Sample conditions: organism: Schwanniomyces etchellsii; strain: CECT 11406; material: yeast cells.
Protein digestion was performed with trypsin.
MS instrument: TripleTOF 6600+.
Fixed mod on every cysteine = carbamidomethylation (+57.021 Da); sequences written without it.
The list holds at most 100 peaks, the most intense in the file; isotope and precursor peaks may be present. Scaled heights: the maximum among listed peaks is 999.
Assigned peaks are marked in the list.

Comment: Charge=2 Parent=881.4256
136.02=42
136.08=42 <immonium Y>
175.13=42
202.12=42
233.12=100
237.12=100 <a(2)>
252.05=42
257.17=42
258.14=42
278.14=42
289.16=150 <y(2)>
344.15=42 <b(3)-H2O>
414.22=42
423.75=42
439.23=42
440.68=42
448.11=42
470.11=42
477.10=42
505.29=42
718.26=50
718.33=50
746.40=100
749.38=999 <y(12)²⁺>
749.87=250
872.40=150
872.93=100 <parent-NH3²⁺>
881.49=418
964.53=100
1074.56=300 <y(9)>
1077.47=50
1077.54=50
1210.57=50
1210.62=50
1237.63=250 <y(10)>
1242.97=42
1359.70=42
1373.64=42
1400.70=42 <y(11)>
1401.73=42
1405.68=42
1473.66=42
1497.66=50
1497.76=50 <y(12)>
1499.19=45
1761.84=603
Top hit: YTPYYSENLVKDNR - fairly high, 90%
PTMs: none
Formula: C79H116N20O26
Theoretical neutral mass: 1760.8370 Da
Measured neutral mass: 1760.837 Da